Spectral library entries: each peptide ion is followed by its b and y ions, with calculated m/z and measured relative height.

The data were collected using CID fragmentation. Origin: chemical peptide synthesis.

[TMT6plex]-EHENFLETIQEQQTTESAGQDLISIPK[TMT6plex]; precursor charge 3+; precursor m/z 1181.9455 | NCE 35
376.276=0.08 <y1>
473.328=1.00 <y2>
564.780=0.01 <b7++>
586.413=0.08 <y3>
615.304=0.03 <b8++>
673.445=0.34 <y4>
735.875=0.03 <b10++>
739.357=0.01 <b4>
786.529=0.11 <y5>
800.396=0.03 <b11++>
864.426=0.04 <b12++>
886.426=0.03 <b5>
899.613=0.08 <y6>
928.455=0.11 <b13++>
973.026=0.01 <y16++>
978.979=0.04 <b14++>
999.510=0.04 <b6>
1014.640=0.08 <y7>
1029.503=0.03 <b15++>
1037.547=0.01 <y17++>
1094.024=0.16 <b16++>
1101.576=0.05 <y18++>
1128.552=0.16 <b7>
1137.540=0.16 <b17++>
1142.698=0.08 <y8>
1158.118=0.04 <y19++>
1173.058=0.01 <b18++>
1199.720=0.14 <y9>
1201.569=0.08 <b19++>
1229.600=0.03 <b8>
1265.598=0.14 <b20++>
1270.757=0.07 <y10>
1323.112=0.29 <b21++>
1342.684=0.07 <b9>
1357.789=0.10 <y11>
1379.654=0.32 <b22++>
1436.196=0.90 <b23++>
1470.743=0.26 <b10>
1479.712=0.18 <b24++>
1486.831=0.03 <y12>
1524.782=0.01 <y25++>
1536.254=0.88 <b25++>
1584.780=0.04 <b26++>
1587.879=0.03 <y13>
1599.785=0.03 <b11>
1688.927=0.03 <y14>
1727.844=0.01 <b12>

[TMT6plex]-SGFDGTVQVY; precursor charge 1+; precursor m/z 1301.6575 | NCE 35
521.292=0.06 <b3>
636.319=0.88 <b4>
693.341=0.07 <b5>
794.388=0.30 <b6>
893.457=0.47 <b7>
985.463=0.01 <y9>
1021.515=0.96 <b8>
1120.584=1.00 <b9>

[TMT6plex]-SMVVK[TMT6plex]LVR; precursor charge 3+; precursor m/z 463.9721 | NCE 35
175.119=0.21 <y1>
274.187=0.02 <y2>
317.202=0.03 <b1>
372.768=0.03 <y4++>
387.271=0.03 <y3>
422.303=0.02 <y5++>
448.243=0.06 <b2>
471.837=0.02 <y6++>
502.322=0.65 <b5++>
537.357=0.08 <y7++>
547.311=0.09 <b3>
558.864=0.55 <b6++>
608.399=1.00 <b7++>
646.380=0.03 <b4>

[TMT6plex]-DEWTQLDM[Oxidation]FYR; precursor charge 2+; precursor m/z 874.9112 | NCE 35
345.197=0.12 <b1>
474.240=0.25 <b2>
632.286=0.38 <y4>
1002.509=0.12 <b6>
1117.536=1.00 <b7>

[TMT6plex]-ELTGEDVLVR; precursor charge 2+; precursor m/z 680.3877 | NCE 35
359.213=0.15 <b1>
387.271=0.03 <y3>
444.743=0.03 <y8++>
472.297=0.11 <b2>
486.340=0.93 <y4>
573.345=0.09 <b3>
601.367=0.13 <y5>
630.366=0.03 <b4>
730.409=0.01 <y6>
759.409=0.13 <b5>
787.431=0.09 <y7>
874.436=1.00 <b6>
888.479=0.17 <y8>
973.504=0.20 <b7>
1001.563=0.18 <y9>
1086.588=0.19 <b8>
1185.656=0.15 <b9>

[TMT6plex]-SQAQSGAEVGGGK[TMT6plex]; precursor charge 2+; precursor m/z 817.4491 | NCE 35
317.202=0.13 <b1>
376.276=0.15 <y1>
433.297=0.12 <y2>
445.261=0.36 <b2>
490.319=0.24 <y3>
516.298=0.37 <b3>
547.340=1.00 <y4>
644.357=0.61 <b4>
646.409=0.78 <y5>
731.389=0.33 <b5>
775.451=0.32 <y6>
788.410=0.22 <b6>
846.488=0.17 <y7>
859.447=0.31 <b7>
903.510=0.46 <y8>
988.490=0.79 <b8>
990.542=0.73 <y9>
1087.558=0.56 <b9>
1118.600=0.27 <y10>
1144.580=0.17 <b10>
1189.637=0.33 <y11>
1201.601=0.09 <b11>
1258.623=0.10 <b12>
1317.696=0.13 <y12>

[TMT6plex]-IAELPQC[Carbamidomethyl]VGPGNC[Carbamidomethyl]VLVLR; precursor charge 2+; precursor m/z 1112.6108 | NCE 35
343.254=0.11 <b1>
387.271=0.01 <y3>
414.291=0.08 <b2>
500.355=0.03 <y4>
543.334=0.44 <b3>
599.424=0.01 <y5>
656.418=0.38 <b4>
753.471=0.02 <b5>
759.455=0.05 <y6>
784.905=0.03 <y14++>
873.497=0.02 <y7>
881.529=0.05 <b6>
1027.572=0.15 <y9>
1041.560=0.11 <b7>
1084.593=0.36 <y10>
1140.628=0.09 <b8>
1183.662=0.05 <y11>
1197.650=0.09 <b9>
1294.703=0.02 <b10>
1343.692=0.07 <y12>
1351.724=0.01 <b11>
1465.767=0.02 <b12>
1471.751=0.01 <y13>
1568.804=1.00 <y14>
1625.798=0.01 <b13>
1681.888=0.16 <y15>
1724.866=0.02 <b14>
1810.930=0.08 <y16>
1837.950=0.04 <b15>
1881.967=0.10 <y17>
1937.019=0.03 <b16>

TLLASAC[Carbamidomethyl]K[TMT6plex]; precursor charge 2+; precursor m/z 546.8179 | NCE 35
215.139=0.16 <b2>
328.223=0.25 <b3>
347.691=0.02 <y4++>
376.276=0.41 <y1>
383.210=0.08 <y5++>
399.260=0.31 <b4>
439.752=1.00 <y6++>
486.292=0.15 <b5>
496.294=0.05 <y7++>
536.306=0.96 <y2>
557.329=0.19 <b6>
607.344=0.39 <y3>
694.376=0.64 <y4>
717.360=0.14 <b7>
765.413=0.40 <y5>
878.497=0.11 <y6>

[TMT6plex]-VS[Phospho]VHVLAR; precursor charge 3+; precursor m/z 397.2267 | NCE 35
175.119=0.06 <y1>
229.658=0.03 <y4++>
246.156=0.07 <y2>
329.239=0.04 <b1>
347.722=0.73 <y6++>
359.240=0.66 <y3>
366.686=0.44 <b4++>
416.220=0.11 <b5++>
431.221=0.01 <y7++>
458.309=1.00 <y4>
472.762=0.05 <b6++>
496.237=0.12 <b2>
508.281=0.05 <b7++>
595.305=0.04 <b3>
732.364=0.01 <b4>